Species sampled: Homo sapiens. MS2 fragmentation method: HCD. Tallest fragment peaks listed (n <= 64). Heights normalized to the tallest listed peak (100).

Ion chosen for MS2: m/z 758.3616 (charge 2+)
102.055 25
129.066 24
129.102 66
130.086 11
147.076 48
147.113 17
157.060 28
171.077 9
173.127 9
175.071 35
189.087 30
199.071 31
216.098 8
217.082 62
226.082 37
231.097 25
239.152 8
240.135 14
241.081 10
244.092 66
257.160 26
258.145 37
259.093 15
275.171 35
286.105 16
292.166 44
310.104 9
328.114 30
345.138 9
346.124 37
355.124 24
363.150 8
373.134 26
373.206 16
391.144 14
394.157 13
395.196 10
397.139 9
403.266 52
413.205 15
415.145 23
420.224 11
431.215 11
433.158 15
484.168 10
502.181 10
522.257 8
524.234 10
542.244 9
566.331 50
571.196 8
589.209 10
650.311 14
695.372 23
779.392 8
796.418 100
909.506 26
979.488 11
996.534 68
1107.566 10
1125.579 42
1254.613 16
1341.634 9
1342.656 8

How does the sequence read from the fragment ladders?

Precursor at m/z 758.3616 and 2+, hence neutral mass 1514.709 Da.

Stepping through the y ions from the C-terminus, beginning from water plus a proton (19.018):
y1 147.113: +128.095 = K
y2 275.171: +128.058 = Q
y3 403.266: +128.095 = K
y4 566.331: +163.065 = Y
y5 695.372: +129.041 = E
y6 796.418: +101.046 = T
y7 909.506: +113.088 = L/I
y8 996.534: +87.028 = S
y9 1125.579: +129.045 = E
y10 1254.613: +129.034 = E
Spacing between the final y ion and MH+: 261.10 = possibly F + N (order not shown)

b-ion ladder, read starting at the N-terminus, from a single proton (1.007):
b2 175.071: +174.064 = possibly S + S
b4 391.144: +216.073 = possibly D + T, or E + S (order not shown)

b 175.071 plus y 1254.613 differs from the neutral mass plus two protons by 87.04 = S

These singly charged ions give only part of the sequence: {174.064}SEESLTEYKQK. Mass does not tell L from I, so L stands for either.

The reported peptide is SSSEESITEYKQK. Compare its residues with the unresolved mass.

174.064: SS, 174.064 by calculation
Peptide mass: 1514.710 Da (calculated).

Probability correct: 99%
Fragment ions:
* 147.11 = y1+
* 275.17 = y2+
* 403.27 = y3+
* 566.33 = y4+
* 695.37 = y5+
* 796.42 = y6+
* 909.51 = y7+
* 996.53 = y8+
* 1125.58 = y9+
* 1254.61 = y10+
* 175.07 = b2+
* 391.14 = b4+
* 129.10 = y1-H2O+
* 130.09 = y1-NH3+
* 257.16 = y2-H2O+
* 258.15 = y2-NH3+
* 779.39 = y6-NH3+
* 1107.57 = y9-H2O+
* 157.06 = b2-H2O+
* 244.09 = b3-H2O+
* 373.13 = b4-H2O+
* 502.18 = b5-H2O+
* 589.21 = b6-H2O+
* 147.08 = a2+
* 363.15 = a4+
* 189.09 = int. SE-CO
* 199.07 = int. SE-H2O
* 217.08 = int. SE
* 231.10 = int. TE
* 241.08 = int. EE-H2O
* 259.09 = int. EE
* 292.17 = int. YK
* 328.11 = int. SEE-H2O
* 346.12 = int. SEE
* 394.16 = int. TEY
* 420.22 = int. YKQ
* 431.22 = int. ESIT
* 433.16 = int. SSEE
* 522.26 = int. TEYK
* 102.06 = imm. E